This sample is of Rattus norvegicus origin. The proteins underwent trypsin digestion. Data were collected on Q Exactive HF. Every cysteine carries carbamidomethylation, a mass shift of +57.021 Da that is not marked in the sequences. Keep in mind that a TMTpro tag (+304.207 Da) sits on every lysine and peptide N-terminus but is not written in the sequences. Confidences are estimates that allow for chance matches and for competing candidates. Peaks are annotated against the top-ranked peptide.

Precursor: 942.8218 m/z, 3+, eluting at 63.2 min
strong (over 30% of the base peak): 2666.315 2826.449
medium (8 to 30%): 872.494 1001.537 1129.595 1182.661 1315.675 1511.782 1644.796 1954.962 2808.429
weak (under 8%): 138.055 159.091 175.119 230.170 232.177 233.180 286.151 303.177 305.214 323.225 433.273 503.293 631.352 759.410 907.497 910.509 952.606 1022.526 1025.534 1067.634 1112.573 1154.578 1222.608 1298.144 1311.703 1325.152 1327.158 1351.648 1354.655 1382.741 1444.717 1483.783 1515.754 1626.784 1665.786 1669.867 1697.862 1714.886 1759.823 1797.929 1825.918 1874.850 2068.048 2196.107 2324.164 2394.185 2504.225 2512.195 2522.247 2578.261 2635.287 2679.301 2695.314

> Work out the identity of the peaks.
159.091: imm W, 175.119: y1, 286.151: y2-NH3, 303.177: y2, 305.214: intact tag, 433.273: b1, 503.293: y4, 631.352: y5, 759.410: y6, 872.494: y7, 952.606: b3, 1001.537: y8, 1067.634: b4, 1112.573: y9-NH3, 1129.595: y9, 1182.661: b5, 1311.703: b6, 1315.675: y10, 1382.741: b7, 1444.717: y11, 1483.783: a8, 1511.782: b8, 1515.754: y12, 1626.784: y13-H2O, 1644.796: y13, 1669.867: a9, 1697.862: b9, 1759.823: y14, 1797.929: a10, 1825.918: b10, 1874.850: y15, 1954.962: b11, 2068.048: b12, 2196.107: b13, 2324.164: b14, 2394.185: y17, 2826.449: p

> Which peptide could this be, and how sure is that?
{"QSKDDEAEWQELQQSIQR": 0.99}

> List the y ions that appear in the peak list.
y1, y2, y4, y5, y6, y7, y8, y9, y10, y11, y12, y13, y14, y15 and y17.

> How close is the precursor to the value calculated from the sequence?
Since the calculated m/z is 942.8220, the error works out to -0.2 ppm.

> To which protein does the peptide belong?
SEC63 homolog, protein translocation regulator (Sec63, A0A8I5ZYJ9), residues 605 to 622.

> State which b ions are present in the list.
b1, b3, b4, b5, b6, b7, b8, b9, b10, b11, b12, b13 and b14.